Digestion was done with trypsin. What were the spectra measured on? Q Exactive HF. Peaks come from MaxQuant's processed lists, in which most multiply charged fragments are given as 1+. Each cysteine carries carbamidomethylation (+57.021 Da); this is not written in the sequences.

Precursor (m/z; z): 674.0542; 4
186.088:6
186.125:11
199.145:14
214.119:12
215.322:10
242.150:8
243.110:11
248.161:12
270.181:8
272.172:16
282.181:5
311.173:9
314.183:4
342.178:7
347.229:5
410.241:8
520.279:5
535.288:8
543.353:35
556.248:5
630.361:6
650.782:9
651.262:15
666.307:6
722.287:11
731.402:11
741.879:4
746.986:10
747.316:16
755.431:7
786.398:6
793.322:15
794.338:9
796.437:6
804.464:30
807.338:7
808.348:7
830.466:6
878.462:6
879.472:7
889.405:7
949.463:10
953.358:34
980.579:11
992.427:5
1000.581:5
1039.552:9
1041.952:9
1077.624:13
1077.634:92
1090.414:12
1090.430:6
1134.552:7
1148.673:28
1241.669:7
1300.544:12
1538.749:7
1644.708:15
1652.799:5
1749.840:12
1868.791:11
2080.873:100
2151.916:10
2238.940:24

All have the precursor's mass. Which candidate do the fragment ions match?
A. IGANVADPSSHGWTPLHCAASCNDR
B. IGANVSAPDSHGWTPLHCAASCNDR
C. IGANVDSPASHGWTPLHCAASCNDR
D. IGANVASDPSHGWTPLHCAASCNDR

IGANVSAPDSHGWTPLHCAASCNDR (B).

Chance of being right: 0.99
Interpreted peaks:
651.262 → y5
722.287 → y6
793.322 → y7
953.358 → y8
1090.414 → y9
1300.544 → y11
650.782 → y11++
794.338 → y13++
1644.708 → y14
1868.791 → y16
992.427 → y17++
2080.873 → y18
2151.916 → y19
2238.940 → y20
746.986 → y20+++
242.150 → b3
243.110 → internal-GAN
342.178 → internal-GANV
747.316 → y20+++ M+1